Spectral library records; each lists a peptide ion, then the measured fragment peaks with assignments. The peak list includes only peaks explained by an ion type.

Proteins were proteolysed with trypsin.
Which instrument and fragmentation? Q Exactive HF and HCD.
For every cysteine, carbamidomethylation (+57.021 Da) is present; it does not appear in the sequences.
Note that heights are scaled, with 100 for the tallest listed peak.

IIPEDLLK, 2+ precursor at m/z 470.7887
129.102 5 y1-H2O
130.086 3 y1-NH3
147.112 8 y1
199.109 3 PE-CO internal
199.181 80 a2
227.103 3 PE internal
227.175 18 b2
229.119 2 DL internal
260.198 2 y2
342.129 20 PED internal
357.705 45 y6++
358.163 1 EDL internal
373.281 5 y3
455.214 19 IPED internal
488.309 10 y4
540.306 10 a5
568.296 12 b5
617.347 6 y5
696.394 2 y6-H2O
714.403 100 y6
827.475 1 y7
Conf.: 99%

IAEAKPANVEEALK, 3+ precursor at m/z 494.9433
129.102 100 y1-H2O
130.086 4 y1-NH3
147.112 8 y1
157.133 44 a2
173.093 4 AE-CO internal
185.128 28 b2
200.139 32 AK internal
201.087 17 AE internal
260.198 3 y2
329.182 4 EAK internal
331.235 4 y3
460.272 5 y4
485.763 5 y9++
549.816 5 y10++
589.318 8 y5
640.855 6 y12-H2O++
649.853 6 y12++
685.368 40 y13++
688.385 6 y6
970.525 75 y9
Conf.: 99%

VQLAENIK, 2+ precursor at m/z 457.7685
102.055 2 imm(E)
129.102 8 y1-H2O
130.086 3 y1-NH3
147.113 10 y1
200.139 12 a2
211.108 26 b2-NH3
228.134 56 b2
244.091 2 EN internal
260.196 7 y2
315.129 10 AEN internal
341.218 3 b3
374.241 12 y3
399.229 24 y7-H2O++
428.213 16 LAEN internal
503.283 13 y4
513.302 7 a5
541.296 8 b5
574.319 36 y5
687.403 100 y6
798.434 24 y7-NH3
815.463 10 y7
Conf.: 99%

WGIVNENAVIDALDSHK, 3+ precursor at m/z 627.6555
147.112 9 y1
159.092 57 imm(W)
244.110 55 b2
284.171 19 y2
357.189 22 b3
371.208 16 y3
486.232 23 y4
599.317 10 y5
670.347 37 y6
785.380 100 y7
867.403 29 b8-NH3
884.425 25 b8
898.460 95 y8
997.527 22 y9
Conf.: 99%

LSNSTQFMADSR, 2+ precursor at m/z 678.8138
101.071 4 imm(Q)
173.129 17 a2
174.088 7 SN-CO internal
175.119 6 y1
184.072 4 SN-H2O internal
201.123 24 b2
202.082 20 SN internal
262.151 94 y2
271.105 5 SNS-H2O internal
289.113 3 SNS internal
297.157 15 b3-H2O
315.167 6 b3
377.178 21 y3
384.191 6 b4-H2O
402.198 5 b4
448.215 37 y4
485.237 7 b5-H2O
579.255 53 y5
726.325 100 y6
836.371 5 y7-H2O
837.358 12 y7-NH3
854.382 71 y7
955.426 56 y8
1042.466 34 y9
1156.508 25 y10
1243.544 15 y11
Conf.: 99%